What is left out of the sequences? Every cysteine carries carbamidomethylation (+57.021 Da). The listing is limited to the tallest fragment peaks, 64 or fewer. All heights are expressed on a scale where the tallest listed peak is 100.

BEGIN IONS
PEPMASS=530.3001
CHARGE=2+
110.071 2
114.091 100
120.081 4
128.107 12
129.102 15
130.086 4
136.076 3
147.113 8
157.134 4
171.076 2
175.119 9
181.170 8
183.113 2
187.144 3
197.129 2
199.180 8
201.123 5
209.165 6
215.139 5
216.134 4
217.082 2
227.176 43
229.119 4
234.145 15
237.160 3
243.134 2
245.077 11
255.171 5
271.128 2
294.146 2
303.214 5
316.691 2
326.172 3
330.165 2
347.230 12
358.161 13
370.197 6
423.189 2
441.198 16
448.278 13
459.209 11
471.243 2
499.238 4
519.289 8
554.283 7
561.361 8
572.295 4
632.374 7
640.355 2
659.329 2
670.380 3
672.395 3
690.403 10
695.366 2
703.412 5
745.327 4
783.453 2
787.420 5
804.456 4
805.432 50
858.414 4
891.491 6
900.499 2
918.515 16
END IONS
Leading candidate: (ac)-VLDELTLSK - likely, 80% / another sequence or form - unlikely, 20%
Observed mass: 1058.586 Da
Fragment matches: 147.113 (y1), 234.145 (y2), 347.230 (y3), 448.278 (y4), 561.361 (y5), 690.403 (y6), 805.432 (y7), 918.515 (y8), 255.171 (b2), 370.197 (b3), 499.238 (b4), 129.102 (y1-H2O), 130.086 (y1-NH3), 216.134 (y2-H2O), 672.395 (y6-H2O), 787.420 (y7-H2O), 900.499 (y8-H2O), 237.160 (b2-H2O), 695.366 (b6-H2O), 114.091 (a1), 227.176 (a2), 471.243 (a4), 183.113 (int LS-H2O), 187.144 (int LT-CO), 197.129 (int LT-H2O), 201.123 (int LS), 215.139 (int LT), 217.082 (int DE-CO), 229.119 (int LD), 243.134 (int EL), 245.077 (int DE), 358.161 (int LDE), 459.209 (int DELT)

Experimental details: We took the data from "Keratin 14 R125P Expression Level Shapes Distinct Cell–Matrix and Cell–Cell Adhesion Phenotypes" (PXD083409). Material from Homo sapiens was analysed. Conditions of this sample: material: integrin adhesion complexes from keratinocytes; time: 72 h culture; extract: DTBP-crosslinked integrin adhesion complex isolation, in-gel trypsin digestion. The peptides result from digestion with trypsin. Data were collected on Q Exactive HF.